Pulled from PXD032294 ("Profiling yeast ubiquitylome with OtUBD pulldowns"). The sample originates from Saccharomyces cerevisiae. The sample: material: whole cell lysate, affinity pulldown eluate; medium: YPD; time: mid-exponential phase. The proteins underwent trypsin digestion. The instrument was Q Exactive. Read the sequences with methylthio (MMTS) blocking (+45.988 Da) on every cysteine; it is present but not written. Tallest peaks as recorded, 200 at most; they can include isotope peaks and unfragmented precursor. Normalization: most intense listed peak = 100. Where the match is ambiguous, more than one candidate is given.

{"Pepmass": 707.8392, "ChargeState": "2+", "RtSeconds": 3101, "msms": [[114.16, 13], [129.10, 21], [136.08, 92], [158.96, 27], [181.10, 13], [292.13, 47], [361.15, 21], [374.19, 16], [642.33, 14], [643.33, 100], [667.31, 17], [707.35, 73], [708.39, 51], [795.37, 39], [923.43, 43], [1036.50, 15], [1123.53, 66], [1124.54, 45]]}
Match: YQSLQQSYNQR
Reliability: 99%
Modifications: none
Monoisotopic mass: 1413.6637 Da
Explained intensity: 48%
Cleavages seen: 5 of 10
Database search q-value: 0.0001
Protein's organism: Saccharomyces cerevisiae
Measured neutral mass: 1413.664 Da
Fragment matches: 136.08 Imm-Y, 1123.53 y9, 292.13 b2, 923.43 y7, 795.37 y6, 361.15 b3-H2O, 667.31 y5, 1036.50 y8